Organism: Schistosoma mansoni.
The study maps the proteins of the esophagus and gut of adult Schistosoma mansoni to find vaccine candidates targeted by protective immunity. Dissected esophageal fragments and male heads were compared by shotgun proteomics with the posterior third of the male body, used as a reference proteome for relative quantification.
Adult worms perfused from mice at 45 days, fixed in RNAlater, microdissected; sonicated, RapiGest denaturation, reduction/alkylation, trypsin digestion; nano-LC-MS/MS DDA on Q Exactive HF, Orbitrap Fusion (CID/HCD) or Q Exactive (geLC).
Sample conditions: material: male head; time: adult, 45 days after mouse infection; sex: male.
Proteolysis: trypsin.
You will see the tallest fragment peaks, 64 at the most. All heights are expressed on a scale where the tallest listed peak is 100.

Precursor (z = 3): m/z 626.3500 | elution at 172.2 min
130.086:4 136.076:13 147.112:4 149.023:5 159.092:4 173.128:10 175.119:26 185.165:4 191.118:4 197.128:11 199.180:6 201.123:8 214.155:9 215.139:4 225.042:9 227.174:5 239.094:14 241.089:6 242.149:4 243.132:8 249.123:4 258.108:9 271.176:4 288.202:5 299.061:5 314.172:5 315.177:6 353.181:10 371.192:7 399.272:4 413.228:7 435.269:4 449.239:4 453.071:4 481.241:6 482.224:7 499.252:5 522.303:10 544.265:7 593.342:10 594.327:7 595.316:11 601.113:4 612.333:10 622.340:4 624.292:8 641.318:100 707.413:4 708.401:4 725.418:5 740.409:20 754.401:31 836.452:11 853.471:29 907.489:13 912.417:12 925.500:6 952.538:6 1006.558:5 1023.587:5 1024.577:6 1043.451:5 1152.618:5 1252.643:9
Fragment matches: 175.119: y1 +R | 413.228: y3 +TH | 544.265: y4 +M | 641.318: y5 +P | 754.401: y6 +L | 853.471: y7 +V | 952.538: y8 +V | 1152.618: y10 +EA | 242.149: b2 +QI | 499.252: b4 +QE | 612.333: b5 +L | 725.418: b6 +I | 925.500: b8 +EA | 624.292: y5-17 | 353.181: b3-17 | 481.241: b4-18 | 482.224: b4-17 | 594.327: b5-18 | 707.413: b6-18 | 836.452: b7-18 | 907.489: b8-18 | 1006.558: b9-18 | 214.155: a2 | 199.180: internal LI-28 | 215.139: internal EL-28 | 227.174: internal LI | 243.132: internal EL | 258.108: internal QE | 314.172: internal IEA | 371.192: internal IQE
Best candidate: QIQELIEAVVLPMTHR
How sure: confident, 99%
Competing matches: nothing close
Formula: C83H141N23O24S; Order not shown by the fragments: Q1-I2, Q3-E4, E7-A8, T14-H15